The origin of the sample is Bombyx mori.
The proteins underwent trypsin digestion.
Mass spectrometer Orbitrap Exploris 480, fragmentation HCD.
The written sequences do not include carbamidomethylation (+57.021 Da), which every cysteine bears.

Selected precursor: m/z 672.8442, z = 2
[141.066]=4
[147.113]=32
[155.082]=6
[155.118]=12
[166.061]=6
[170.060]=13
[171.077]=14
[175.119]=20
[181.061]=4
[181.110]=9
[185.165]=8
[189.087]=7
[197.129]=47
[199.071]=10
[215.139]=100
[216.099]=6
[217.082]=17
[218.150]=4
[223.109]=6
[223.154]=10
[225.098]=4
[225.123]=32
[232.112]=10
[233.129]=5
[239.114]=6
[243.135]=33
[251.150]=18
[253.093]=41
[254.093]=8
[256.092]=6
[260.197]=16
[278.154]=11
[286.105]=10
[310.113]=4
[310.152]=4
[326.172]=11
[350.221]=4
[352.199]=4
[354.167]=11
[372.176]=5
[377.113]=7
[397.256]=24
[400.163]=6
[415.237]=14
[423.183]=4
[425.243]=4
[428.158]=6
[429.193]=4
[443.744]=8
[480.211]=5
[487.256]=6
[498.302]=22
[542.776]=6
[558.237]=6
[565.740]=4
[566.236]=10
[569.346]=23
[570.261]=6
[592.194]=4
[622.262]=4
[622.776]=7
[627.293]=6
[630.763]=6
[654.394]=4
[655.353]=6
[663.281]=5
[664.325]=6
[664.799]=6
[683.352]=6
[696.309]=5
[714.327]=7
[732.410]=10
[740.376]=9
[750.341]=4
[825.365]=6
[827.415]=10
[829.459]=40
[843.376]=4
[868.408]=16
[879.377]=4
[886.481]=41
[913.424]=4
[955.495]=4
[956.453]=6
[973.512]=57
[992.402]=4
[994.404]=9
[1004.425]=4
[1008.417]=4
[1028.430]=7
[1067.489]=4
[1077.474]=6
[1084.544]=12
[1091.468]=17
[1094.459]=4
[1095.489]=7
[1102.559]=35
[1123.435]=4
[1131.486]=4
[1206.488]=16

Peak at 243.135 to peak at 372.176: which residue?
Delta = 129.041; match: glutamate (E) (residue mass 129.043).

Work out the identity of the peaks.
147.113 y1+ +K, 260.197 y2+ +L, 397.256 y3+ +H, 498.302 y4+ +T, 569.346 y5+ +A, 732.410 y6+ +Y, 829.459 y7+ +P, 415.237 y7++, 886.481 y8+ +G, 443.744 y8++, 973.512 y9+ +S, 487.256 y9++, 1102.559 y10+ +E, 243.135 b2+ +EL, 372.176 b3+ +E, 955.495 y9-H2O+, 1084.544 y10-H2O+, 542.776 y10-H2O++, 225.123 b2-H2O+, 354.167 b3-H2O+, 1067.489 b10-H2O+, 215.139 a2+, 664.325 prec-NH3++, 155.082 GP internal, 189.087 ES-CO internal, 199.071 ES-H2O internal, 217.082 ES internal, 223.154 HL-CO internal, 239.114 TH internal, 251.150 HL internal, 310.152 ATH internal, 352.199 THL internal, 683.352 PYATHL internal

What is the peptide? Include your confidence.
#1 ELESGPYATHLK	firm, 99%

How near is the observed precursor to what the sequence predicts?
The error is +1.3 ppm, given a calculated m/z of 672.8433.

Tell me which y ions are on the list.
y1, y2, y3, y4, y5, y6, y7, y8, y9 and y10.